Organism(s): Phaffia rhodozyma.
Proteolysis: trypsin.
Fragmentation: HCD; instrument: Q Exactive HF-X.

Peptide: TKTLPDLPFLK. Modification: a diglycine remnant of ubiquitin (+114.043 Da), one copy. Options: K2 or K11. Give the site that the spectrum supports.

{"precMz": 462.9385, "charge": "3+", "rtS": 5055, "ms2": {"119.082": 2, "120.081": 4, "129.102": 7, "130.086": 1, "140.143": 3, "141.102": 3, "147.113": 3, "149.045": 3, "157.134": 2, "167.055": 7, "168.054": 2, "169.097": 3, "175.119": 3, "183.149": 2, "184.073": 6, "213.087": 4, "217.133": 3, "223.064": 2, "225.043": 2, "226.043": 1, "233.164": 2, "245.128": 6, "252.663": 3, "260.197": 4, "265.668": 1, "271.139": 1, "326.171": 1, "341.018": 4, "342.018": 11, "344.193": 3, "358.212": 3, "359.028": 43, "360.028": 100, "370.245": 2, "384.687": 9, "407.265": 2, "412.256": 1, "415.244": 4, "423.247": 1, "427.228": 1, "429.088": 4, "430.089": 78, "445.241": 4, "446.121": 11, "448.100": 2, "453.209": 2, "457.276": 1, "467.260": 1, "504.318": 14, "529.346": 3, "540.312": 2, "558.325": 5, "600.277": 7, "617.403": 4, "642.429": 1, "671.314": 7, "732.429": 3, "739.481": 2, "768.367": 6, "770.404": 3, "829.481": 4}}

Placement on K2 fits y4 at 504.318, b4 at 558.325 and y7 at 829.481; placement on K11 does not. Position of the modification: K2. Written out: TK[+114.0429]TLPDLPFLK.

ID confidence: 99%
Identified fragments: 120.08 [Imm-F], 129.10 [y1-H2O], 130.09 [y1-NH3], 147.11 [y1], 252.66 [y4++], 260.20 [y2], 344.19 [b2], 407.27 [y3], 415.24 [y7++], 427.23 [b3-H2O], 445.24 [b3], 504.32 [y4], 540.31 [b4-H2O], 558.33 [b4], 617.40 [y5], 732.43 [y6], 770.40 [b6], 829.48 [y7]